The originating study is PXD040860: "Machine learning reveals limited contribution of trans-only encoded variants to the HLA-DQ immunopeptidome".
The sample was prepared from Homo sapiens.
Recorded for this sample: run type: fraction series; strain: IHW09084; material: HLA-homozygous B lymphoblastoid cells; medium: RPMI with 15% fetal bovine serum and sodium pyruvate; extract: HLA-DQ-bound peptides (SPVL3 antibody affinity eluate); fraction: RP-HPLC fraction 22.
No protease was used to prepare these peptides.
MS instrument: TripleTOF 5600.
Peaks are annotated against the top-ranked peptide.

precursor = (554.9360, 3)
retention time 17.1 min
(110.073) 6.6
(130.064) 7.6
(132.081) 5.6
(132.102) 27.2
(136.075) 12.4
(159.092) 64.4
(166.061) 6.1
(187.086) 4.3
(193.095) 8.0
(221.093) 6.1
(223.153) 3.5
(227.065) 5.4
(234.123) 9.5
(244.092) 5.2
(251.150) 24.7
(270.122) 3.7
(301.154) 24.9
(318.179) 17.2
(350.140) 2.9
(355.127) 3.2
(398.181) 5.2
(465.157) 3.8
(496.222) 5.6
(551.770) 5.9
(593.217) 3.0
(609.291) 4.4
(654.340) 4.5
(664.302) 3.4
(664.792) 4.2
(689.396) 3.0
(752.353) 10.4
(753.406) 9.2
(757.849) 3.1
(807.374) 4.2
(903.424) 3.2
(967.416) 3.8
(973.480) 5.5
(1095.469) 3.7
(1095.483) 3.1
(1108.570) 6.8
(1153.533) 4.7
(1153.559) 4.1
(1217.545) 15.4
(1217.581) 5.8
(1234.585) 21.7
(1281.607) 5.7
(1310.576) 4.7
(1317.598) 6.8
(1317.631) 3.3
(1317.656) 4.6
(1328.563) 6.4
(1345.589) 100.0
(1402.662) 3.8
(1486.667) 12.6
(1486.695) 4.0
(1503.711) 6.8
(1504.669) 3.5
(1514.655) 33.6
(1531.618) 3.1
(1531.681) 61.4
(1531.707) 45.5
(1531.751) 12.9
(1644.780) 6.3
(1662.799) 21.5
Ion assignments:
132.102 y1
318.179 y2
251.150 b2
398.181 b3
654.340 b5
753.406 b6
973.480 b8
551.770 b9^2+
1217.545 b10
609.291 b10^2+
1531.707 b12
1153.559 b10-CH4SO
664.302 b11-H2O^2+
664.792 b11-NH3^2+
1514.655 b12-NH3
757.849 b12-NH3^2+
223.153 a2
1503.711 a12
1662.799 precursor
465.157 internal GYED
110.073 Imm-H
136.075 Imm-Y
159.092 Imm-W
Sequence: IHM[Oxidation]KQVGYEDQWL (very high)
PTMs: oxidation on M3
Explained intensity: 45%
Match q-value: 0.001
Protein match: Multifunctional procollagen lysine hydroxylase and glycosyltransferase LH3 (PLOD3, O60568)
Protein's organism: Homo sapiens
Observed mass: 1661.786 Da
Order not shown by the fragments: I1-H2, K4-Q5, G7-Y8